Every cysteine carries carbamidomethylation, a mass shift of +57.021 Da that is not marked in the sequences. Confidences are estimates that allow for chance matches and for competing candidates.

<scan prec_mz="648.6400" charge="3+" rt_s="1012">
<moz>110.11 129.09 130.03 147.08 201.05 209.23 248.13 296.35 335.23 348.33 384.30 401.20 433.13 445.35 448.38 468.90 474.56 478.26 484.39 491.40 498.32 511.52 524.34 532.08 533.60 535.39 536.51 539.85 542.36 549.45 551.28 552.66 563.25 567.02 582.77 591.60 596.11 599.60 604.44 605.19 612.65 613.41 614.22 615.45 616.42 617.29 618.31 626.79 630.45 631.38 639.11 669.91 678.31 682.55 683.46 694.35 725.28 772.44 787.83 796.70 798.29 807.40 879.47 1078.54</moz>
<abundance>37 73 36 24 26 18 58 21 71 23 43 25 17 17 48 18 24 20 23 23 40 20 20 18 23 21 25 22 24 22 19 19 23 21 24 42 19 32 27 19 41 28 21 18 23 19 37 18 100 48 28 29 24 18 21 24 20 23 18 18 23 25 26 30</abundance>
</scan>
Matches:
  KQSGASHAVEAAEETSEGR - 99%
PTMs: none; Calculated monoisotopic mass: 1942.8981 Da; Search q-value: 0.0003; Protein: Proteophosphoglycan PPG1 (PPG1, A0A125YQC7)
Identified fragments: 110.11: imm(H) | 129.09: b2^2 | 384.30: b8^2 or b4-17 | 401.20: b4 | 448.38: y4 | 498.32: b10^2 | 539.85: y10^2 | 542.36: b6-17 | 549.45: y5 | 678.31: y6 | 772.44: y15^2 | 807.40: y7 | 1078.54: y10

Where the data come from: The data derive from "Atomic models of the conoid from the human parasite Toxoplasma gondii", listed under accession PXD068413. Species: Toxoplasma gondii. The enzyme used for digestion was trypsin. Data acquired on Orbitrap Eclipse. Fragments were measured at unit resolution, so match them within 0.5 m/z.